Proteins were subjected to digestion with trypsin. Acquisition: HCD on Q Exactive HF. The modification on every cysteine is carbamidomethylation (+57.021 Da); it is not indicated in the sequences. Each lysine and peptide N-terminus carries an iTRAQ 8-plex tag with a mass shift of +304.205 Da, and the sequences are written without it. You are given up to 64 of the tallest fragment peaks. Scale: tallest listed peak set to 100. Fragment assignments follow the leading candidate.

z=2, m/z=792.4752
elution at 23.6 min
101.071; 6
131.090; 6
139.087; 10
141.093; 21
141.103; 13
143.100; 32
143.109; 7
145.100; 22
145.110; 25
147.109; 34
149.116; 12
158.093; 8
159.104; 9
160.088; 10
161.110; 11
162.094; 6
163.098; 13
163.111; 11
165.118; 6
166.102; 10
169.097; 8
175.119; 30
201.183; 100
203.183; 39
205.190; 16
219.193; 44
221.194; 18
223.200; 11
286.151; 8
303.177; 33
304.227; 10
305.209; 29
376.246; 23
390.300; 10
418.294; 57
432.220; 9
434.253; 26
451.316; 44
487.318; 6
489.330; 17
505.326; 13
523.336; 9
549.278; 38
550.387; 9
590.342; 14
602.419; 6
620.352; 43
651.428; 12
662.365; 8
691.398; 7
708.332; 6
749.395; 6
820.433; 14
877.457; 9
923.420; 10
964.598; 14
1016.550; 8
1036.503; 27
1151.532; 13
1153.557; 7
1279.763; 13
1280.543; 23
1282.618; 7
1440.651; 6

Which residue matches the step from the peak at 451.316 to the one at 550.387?
Here the gap is 99.071, a match for valine (V) with its residue mass of 99.068.

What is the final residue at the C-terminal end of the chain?
K, lysine.

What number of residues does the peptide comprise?
Its length is 9 residues.

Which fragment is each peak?
305.209 is whole tag | 390.300 is a1 | 418.294 is b1 | 451.316 is y1 | 487.318 is b2-H2O | 505.326 is b2 | 550.387 is y2 | 620.352 is b3 | 651.428 is y3 | 691.398 is b4 | 820.433 is b5 | 964.598 is y6 | 1016.550 is b7-H2O

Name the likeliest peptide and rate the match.
LSN[Deamidated]AEITVK
Est. probability: 99%

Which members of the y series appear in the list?
y1, y2, y3 and y6.

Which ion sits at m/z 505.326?
mz=505.326; ion=b2; description=the first 2 residues (LS), charge 1+